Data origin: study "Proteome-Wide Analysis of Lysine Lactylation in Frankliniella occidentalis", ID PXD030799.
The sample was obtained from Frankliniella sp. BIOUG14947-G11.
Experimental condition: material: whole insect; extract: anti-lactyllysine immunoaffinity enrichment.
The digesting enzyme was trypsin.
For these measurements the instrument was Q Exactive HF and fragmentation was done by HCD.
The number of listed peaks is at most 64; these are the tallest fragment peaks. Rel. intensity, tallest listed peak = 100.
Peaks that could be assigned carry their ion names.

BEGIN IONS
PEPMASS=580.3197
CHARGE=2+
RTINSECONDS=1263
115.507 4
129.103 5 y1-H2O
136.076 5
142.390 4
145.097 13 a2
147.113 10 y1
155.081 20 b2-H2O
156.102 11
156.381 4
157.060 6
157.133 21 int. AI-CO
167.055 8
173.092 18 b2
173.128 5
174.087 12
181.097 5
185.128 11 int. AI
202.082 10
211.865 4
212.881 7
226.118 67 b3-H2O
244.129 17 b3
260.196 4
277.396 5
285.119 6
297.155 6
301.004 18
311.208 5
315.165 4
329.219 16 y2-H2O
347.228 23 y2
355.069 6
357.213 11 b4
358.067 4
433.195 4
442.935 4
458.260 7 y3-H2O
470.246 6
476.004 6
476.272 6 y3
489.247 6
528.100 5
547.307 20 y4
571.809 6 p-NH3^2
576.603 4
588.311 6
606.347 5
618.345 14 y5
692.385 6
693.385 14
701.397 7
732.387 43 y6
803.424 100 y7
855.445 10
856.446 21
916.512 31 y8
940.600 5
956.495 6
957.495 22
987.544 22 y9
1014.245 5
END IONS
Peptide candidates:
1) ATAIANAAEK[+72.0211]K, probability 90%
Modified residues: lactylation on K10; Chemical formula: C49H86N14O18; Calculated monoisotopic mass: 1158.6245 Da; Error: +0.3 ppm; Cleavages seen: 9 of 10; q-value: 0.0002; Order not shown by the fragments: A1-T2